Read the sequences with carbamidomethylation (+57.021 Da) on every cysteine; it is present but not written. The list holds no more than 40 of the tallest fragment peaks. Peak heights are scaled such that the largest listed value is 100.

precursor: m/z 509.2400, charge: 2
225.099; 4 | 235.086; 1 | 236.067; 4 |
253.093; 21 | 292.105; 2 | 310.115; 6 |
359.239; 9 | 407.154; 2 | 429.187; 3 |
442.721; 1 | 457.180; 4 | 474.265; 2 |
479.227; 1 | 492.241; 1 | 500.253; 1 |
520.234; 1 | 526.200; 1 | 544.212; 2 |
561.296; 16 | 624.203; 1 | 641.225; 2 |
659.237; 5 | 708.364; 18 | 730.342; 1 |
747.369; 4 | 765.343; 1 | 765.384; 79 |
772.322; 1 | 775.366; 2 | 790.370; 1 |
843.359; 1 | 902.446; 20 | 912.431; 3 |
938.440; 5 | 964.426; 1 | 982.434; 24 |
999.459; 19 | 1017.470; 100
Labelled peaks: 359.24 [y3+ +IAR], 474.27 [y4+ +D], 561.30 [y5+ +S], 708.36 [y6+ +F], 765.38 [y7+ +G], 902.45 [y8+ +H], 253.09 [b2+ +DH], 310.12 [b3+ +G], 457.18 [b4+ +F], 544.21 [b5+ +S], 659.24 [b6+ +D], 772.32 [b7+ +I], 843.36 [b8+ +A], 747.37 [y7-H2O+], 442.72 [y8-H2O++], 292.11 [b3-H2O+], 526.20 [b5-H2O+], 641.23 [b6-H2O+], 225.10 [a2+], 429.19 [a4+], 1017.47 [prec+], 407.15 [internal-GFSD]
Top hit: DHGFSDIAR
Assignment confidence: 99%
PTMs: none
Theoretical neutral mass: 1016.4676 Da
Explained intensity: 81%
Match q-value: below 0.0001
Source protein: Uncharacterized Fe-S center protein, putative ferredoxin (Amuc_1799, B2UN06)
Protein positions: 120-128
Species: Akkermansia muciniphila
Observed mass: 1016.465 Da

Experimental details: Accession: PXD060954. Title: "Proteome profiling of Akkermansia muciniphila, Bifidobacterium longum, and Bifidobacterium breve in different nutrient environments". Organism of origin: Akkermansia muciniphila ATCC BAA-835. Conditions of this sample: strain: ATCC BAA-835; treatment: monoculture; medium: BHI base medium; material: cell pellet; time: 24 h. Digestion: trypsin. The peptides were measured on timsTOF Pro.